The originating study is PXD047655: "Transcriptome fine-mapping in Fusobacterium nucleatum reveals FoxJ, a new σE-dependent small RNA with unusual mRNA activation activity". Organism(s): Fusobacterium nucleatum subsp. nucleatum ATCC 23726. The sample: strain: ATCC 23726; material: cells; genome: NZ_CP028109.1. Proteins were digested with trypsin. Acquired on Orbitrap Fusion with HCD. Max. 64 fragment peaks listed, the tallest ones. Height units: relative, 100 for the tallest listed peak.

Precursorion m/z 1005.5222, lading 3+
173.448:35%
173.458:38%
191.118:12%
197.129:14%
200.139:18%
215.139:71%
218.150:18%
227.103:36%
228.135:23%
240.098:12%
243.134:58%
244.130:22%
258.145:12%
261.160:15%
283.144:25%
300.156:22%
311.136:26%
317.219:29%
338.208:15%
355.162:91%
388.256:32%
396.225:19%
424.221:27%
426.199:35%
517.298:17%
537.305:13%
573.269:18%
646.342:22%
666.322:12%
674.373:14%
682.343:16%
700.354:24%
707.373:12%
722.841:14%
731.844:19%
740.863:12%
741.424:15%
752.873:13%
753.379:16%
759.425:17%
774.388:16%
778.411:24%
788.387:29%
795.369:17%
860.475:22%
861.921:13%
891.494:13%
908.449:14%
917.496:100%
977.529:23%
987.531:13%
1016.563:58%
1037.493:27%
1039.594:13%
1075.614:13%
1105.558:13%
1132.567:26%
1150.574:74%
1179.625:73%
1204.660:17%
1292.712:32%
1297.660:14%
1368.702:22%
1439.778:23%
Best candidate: EILEGKHDDIPEQAFLYVGTIEEAVAK (confidence 0.99)
Modified residues: none
Formula: C136H212N32O45
Theoretical neutral mass: 3013.5284 Da
Mass error: +5.4 ppm
Bonds covered: 16 of 26
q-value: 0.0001
Protein match: ATP synthase subunit beta (atpD, Q8RGE2)
Position in protein: 430-456
Precursor neutral mass: 3013.545 Da
Stretches of unproven order: E1-I2, L3-D9, P11-Q13, A26-K27
Annotation:
- 218.15: y2
- 317.22: y3
- 388.26: y4
- 517.30: y5
- 646.34: y6
- 759.43: y7
- 860.48: y8
- 917.50: y9
- 1016.56: y10
- 1179.63: y11
- 1292.71: y12
- 1439.78: y13
- 243.13: b2
- 1037.49: b9
- 1150.57: b10
- 752.87: b13(2+)
- 788.39: b14(2+)
- 861.92: b15(2+)
- 200.14: y2-18
- 338.21: b3-18
- 1132.57: b10-18
- 215.14: a2
- 227.10: int. PE
- 258.15: int. VGT
- 261.16: int. FL
- 300.16: int. LEG
- 355.16: int. PEQ
- 424.22: int. FLY
- 426.20: int. PEQA
- 573.27: int. PEQAF
- 753.38: b13(2+) 13C